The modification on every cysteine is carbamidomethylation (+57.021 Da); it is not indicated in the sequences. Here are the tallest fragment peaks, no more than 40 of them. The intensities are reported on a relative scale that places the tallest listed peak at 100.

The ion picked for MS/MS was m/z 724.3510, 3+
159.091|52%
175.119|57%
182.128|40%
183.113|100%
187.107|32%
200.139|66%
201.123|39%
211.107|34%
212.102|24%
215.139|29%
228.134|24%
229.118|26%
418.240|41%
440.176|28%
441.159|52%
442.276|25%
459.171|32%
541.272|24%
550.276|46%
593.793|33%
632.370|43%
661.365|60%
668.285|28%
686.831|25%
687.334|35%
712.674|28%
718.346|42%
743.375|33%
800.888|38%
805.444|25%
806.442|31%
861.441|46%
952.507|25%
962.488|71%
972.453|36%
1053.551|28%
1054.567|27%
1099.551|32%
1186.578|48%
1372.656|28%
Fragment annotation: 175.119 = y1 +R | 418.240 = y4 +GSV | 632.370 = y6 +TI | 861.441 = y8 +ND | 962.488 = y9 +T | 1099.551 = y10 +H | 550.276 = y10++ | 1186.578 = y11 +S | 593.793 = y11++ | 1372.656 = y12 +W | 686.831 = y12++ | 743.375 = y13++ +I | 800.888 = y14++ +D | 972.453 = y17++ +DDL | 228.134 = b2 +QV | 541.272 = y10-H2O++ | 211.107 = b2-NH3 | 440.176 = b4-H2O | 441.159 = b4-NH3 | 668.285 = b6-H2O | 200.139 = a2 | 718.346 = prec-H2O+++ | 187.107 = int. SV | 201.123 = int. DL-CO | 215.139 = int. TI | 229.118 = int. DL | 459.171 = int. DDLD | 159.091 = immonium W | 687.334 = y12++ M+1
Rank 1: QVDDLDIWSHTNDTIGSVR
Chance of being right: 0.99
Alternative assignments: none
Formula: C92H143N27O34
Monoisotopic mass: 2170.0291 Da
Matched intensity: 73%
Bonds covered: 11 of 18
Protein's organism: Sparus aurata
Precursor neutral mass: 2170.031 Da

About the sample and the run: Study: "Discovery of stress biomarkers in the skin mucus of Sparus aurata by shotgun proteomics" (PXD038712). The sample was prepared from Sparus aurata. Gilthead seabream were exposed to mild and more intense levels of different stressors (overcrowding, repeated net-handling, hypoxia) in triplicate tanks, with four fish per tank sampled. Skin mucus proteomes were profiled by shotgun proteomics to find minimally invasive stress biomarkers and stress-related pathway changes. Digestion enzyme: trypsin. Spectrometer: Q Exactive.